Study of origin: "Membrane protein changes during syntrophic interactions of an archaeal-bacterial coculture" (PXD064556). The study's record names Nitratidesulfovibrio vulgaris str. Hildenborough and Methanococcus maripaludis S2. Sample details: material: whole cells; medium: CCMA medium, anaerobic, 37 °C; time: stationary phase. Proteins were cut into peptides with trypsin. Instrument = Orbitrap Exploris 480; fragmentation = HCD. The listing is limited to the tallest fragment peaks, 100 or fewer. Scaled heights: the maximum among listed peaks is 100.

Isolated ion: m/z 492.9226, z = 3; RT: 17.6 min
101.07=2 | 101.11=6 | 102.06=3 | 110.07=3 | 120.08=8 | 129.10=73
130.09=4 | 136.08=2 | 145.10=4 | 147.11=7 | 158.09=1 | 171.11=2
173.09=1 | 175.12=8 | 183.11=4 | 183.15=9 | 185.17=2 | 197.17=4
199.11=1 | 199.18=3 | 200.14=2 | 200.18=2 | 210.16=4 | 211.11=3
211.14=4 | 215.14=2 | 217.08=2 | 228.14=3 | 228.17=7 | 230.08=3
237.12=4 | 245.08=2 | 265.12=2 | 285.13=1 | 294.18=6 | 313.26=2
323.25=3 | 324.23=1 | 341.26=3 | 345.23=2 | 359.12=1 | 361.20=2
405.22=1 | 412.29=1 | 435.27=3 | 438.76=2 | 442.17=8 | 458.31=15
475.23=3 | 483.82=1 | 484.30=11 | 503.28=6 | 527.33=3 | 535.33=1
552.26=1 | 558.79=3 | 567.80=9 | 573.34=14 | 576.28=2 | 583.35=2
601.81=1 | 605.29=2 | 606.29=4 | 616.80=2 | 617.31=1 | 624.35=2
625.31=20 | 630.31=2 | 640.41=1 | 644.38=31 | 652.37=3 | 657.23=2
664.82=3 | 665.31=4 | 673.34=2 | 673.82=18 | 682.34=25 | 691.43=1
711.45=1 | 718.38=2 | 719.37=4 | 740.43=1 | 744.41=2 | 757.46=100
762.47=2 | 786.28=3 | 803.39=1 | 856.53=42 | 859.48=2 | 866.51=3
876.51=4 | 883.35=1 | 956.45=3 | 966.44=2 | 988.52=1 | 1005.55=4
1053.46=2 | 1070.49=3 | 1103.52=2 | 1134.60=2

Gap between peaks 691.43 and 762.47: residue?
Observed 71.04, residue mass 71.04, matched to alanine (A).

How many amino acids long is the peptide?
Length: 12 residues.

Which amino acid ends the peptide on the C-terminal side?
K (lysine).

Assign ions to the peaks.
y1 at 147.11 | y2 at 294.18 | y4 at 535.33 | y5 at 691.43 | y6 at 762.47 | y7 at 876.51 | y7++ at 438.76 | y8 at 1005.55 | y8++ at 503.28 | y9 at 1134.60 | y9++ at 567.80 | y10++ at 625.31 | y11++ at 682.34 | b2 at 228.14 | y1-H2O at 129.10 | y1-NH3 at 130.09 | y3-NH3 at 405.22 | y7-NH3 at 859.48 | y8-NH3 at 988.52 | y9-H2O++ at 558.79 | y10-NH3++ at 616.80 | y11-NH3++ at 673.82 | b2-NH3 at 211.11 | a2 at 200.14 | int(NDE) at 359.12 | imm(Q) at 101.07 | imm(K) at 101.11 | imm(E) at 102.06 | imm(F) at 120.08

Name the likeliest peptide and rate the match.
LNDEENARLQFK
Reliability: confident
Probable co-eluting peptide: KVLADLAVR (2+, m/z 492.82): y1 at 175.12 | b2 at 228.17 | b3 at 341.26 | y3 at 345.23 | b4 at 412.29 | y4 at 458.31 | y5 at 573.34 | b6 at 640.41 | y6 at 644.38 | y7 at 757.46 | y8 at 856.53